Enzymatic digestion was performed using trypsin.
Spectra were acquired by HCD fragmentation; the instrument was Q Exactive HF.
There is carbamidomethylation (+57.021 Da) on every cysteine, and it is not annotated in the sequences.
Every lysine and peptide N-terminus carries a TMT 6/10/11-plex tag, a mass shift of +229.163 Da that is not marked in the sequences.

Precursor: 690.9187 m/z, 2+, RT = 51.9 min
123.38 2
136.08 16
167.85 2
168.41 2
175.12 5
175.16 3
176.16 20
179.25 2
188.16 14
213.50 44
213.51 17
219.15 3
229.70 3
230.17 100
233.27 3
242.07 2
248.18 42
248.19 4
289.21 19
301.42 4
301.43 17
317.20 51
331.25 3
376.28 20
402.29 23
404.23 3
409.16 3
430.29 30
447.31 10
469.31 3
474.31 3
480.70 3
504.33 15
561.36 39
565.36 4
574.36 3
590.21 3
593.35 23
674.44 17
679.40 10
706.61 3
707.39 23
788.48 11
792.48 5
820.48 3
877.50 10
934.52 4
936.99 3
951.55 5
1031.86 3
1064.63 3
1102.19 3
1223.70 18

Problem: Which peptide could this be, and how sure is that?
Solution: SLYNLGGAK
Confidence in the match: secure, 99%

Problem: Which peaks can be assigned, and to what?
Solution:
cleaved tag: 230.17
b1: 317.20
y4: 561.36
b2: 430.29
b4: 707.39
b3: 593.35
a2: 402.29
y1: 376.28
a1: 289.21
y5: 674.44
Imm-Y: 136.08
y3: 504.33
y6: 788.48
a4: 679.40
b6: 877.50
y2: 447.31
y7: 951.55
a5: 792.48
b7: 934.52
a3: 565.36
y8: 1064.63
b5: 820.48